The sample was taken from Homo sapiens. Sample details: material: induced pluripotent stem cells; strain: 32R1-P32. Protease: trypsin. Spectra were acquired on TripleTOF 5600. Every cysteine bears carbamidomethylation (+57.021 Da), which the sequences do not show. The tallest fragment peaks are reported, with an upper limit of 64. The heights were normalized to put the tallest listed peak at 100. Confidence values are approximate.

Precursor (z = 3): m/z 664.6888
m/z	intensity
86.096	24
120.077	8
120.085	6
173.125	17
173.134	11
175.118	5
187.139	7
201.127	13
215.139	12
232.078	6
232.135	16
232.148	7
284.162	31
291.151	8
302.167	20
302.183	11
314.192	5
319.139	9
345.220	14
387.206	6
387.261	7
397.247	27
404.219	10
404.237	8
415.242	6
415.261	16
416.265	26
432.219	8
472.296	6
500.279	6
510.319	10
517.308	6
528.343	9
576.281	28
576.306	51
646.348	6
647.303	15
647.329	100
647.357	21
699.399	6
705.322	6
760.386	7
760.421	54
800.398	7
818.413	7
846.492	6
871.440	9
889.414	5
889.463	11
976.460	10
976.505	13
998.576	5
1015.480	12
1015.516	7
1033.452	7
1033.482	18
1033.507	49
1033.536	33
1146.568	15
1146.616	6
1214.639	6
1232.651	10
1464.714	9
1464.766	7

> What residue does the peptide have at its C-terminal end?
R, that is, arginine.

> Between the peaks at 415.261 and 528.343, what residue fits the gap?
Gap of 113.082 observed, consistent with residue mass 113.084 for leucine or isoleucine (L/I).

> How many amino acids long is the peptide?
20 residues in total.

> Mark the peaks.
175.118 y1 +R; 345.220 y3 +LG; 416.265 y4 +A; 576.281 y5 +C; 647.329 y6 +A; 760.421 y7 +L; 889.463 y8 +E; 976.505 y9 +S; 1033.507 y10 +G; 1146.616 y11 +L; 1464.714 y15; 201.127 b2 +SI; 302.167 b3 +T; 415.261 b4 +I; 528.343 b5 +I; 699.399 b8 +GGG; 1232.651 b13; 871.440 y8-H2O; 1015.516 y10-H2O; 284.162 b3-H2O; 397.247 b4-H2O; 510.319 b5-H2O; 998.576 b11-H2O; 1214.639 b13-H2O; 387.261 a4; 215.139 internal IT; 319.139 internal GGGF; 86.096 immonium L/I

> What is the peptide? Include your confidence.
SITIIGGGFLGSELACALGR
Confidence: near certain

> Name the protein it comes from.
Apoptosis-inducing factor 1, mitochondrial (AIFM1, O95831), residues 302 to 321.